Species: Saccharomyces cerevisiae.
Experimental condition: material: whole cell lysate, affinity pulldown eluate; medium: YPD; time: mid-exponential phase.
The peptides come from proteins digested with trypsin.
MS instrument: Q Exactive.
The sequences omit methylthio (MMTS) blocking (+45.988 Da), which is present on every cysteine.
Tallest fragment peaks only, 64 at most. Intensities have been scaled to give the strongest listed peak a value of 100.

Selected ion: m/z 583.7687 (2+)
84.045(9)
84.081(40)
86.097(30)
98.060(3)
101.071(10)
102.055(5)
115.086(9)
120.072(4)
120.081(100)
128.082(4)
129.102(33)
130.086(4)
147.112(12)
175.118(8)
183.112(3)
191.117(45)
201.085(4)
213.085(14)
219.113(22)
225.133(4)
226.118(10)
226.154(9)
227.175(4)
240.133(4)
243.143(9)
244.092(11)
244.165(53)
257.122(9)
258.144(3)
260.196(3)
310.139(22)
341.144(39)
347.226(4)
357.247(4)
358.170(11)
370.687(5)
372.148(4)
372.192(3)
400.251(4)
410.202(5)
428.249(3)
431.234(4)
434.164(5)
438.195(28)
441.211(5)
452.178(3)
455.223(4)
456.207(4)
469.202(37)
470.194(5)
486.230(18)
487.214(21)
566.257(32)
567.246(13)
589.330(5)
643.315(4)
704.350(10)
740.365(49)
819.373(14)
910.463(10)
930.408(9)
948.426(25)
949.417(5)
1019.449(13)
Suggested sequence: FAEDDQNSLK
Reliability: 0.99
PTMs: none; Chemical formula: C49H75N13O20; Monoisotopic mass: 1165.5251 Da; Precursor mass error: -2.0 ppm; Bond coverage: 8 of 9; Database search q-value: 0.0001; Source protein: UBA domain-containing protein RUP1 (RUP1, Q12242); Neutral mass: 1165.523 Da; Order not fixed by the main ion series: Q6-N7
Labelled peaks:
84.045  immonium E-H2O
84.081  immonium K-NH3
86.097  immonium L/I
101.071  immonium Q
102.055  immonium E
120.081  immonium F
129.102  y1-H2O
130.086  y1-NH3
147.112  y1
191.117  a2
219.113  b2
260.196  y2
347.226  y3
410.202  y7++
589.330  y5
704.350  y6
819.373  y7
930.408  y8-H2O
948.426  y8
1019.449  y9